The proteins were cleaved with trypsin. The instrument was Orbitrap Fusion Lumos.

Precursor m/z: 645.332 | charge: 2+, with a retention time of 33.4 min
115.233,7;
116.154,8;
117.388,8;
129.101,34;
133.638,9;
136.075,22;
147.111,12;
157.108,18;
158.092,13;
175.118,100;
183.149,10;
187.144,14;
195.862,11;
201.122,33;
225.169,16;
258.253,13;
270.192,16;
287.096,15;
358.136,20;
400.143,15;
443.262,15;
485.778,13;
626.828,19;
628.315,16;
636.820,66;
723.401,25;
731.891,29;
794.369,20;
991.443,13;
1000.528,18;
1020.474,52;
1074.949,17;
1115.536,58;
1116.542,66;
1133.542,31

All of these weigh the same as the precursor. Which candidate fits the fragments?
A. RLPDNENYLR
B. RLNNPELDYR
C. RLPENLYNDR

C - RLPENLYNDR. Matched b and y ions by option: 5 for A, 5 for B and 8 for C.

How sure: 99%
Explained peaks: 136.075: imm. Y, 157.108: y1-H2O, 158.092: y1-NH3, 175.118: y1, 270.192: b2, 636.820: parent-NH3++, 723.401: b6, 794.369: y6, 1000.528: b8, 1020.474: y8, 1115.536: b9, 1116.542: y9-NH3, 1133.542: y9